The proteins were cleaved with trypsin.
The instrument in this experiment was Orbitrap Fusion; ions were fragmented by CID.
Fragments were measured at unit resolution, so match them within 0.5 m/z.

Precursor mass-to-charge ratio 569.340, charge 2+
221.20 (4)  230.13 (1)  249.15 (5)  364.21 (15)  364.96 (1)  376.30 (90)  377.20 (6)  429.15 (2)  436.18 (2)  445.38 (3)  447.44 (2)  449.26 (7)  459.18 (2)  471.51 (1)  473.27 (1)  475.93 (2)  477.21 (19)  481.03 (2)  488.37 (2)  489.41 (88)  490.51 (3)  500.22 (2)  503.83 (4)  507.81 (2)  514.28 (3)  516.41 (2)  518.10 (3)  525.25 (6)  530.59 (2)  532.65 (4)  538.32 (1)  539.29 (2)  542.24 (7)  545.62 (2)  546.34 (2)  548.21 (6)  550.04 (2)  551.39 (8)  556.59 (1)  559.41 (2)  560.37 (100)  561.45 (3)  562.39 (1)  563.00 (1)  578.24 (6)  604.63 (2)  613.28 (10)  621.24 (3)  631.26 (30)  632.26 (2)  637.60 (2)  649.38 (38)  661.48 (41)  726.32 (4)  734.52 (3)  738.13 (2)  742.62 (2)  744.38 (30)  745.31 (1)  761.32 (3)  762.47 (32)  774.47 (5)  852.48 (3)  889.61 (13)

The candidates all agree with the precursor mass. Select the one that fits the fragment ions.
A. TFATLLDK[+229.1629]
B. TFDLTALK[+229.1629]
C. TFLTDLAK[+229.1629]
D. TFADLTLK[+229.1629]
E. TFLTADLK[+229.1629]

B

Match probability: 0.99
Labelled peaks: y1 376.30 | y2 489.41 | y4 661.48 | y5 774.47 | y6 889.61 | y6++ 445.38 | b2 249.15 | b3 364.21 | b4 477.21 | b5 578.24 | b6 649.38 | b7 762.47 | b4-H2O 459.18 | b6-H2O 631.26 | b7-H2O 744.38 | a2 221.20 | a4 449.26 | y1 iso1 377.20 | y2 iso1 490.51 | b6-H2O iso1 632.26 | b7-H2O iso1 745.31